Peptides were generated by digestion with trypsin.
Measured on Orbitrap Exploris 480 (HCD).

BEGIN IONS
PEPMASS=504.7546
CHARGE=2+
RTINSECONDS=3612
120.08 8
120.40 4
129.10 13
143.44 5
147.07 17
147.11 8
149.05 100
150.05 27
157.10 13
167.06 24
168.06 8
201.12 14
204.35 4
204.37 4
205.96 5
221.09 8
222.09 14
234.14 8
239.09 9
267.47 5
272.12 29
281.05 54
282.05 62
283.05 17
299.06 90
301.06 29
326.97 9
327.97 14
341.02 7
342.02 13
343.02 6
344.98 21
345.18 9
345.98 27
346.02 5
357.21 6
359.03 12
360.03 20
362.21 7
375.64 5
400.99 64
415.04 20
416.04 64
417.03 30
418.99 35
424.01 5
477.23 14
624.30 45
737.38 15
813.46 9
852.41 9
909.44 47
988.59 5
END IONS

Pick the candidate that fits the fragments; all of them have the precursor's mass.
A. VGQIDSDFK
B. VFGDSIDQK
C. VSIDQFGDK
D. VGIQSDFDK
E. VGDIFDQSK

The answer is E.

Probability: 99%
Explained peaks: 147.11: y1 | 234.14: y2 | 362.21: y3 | 477.23: y4 | 624.30: y5 | 737.38: y6 | 852.41: y7 | 909.44: y8 | 157.10: b2 | 272.12: b3 | 345.18: y3-NH3 | 129.10: a2 | 120.08: Imm-F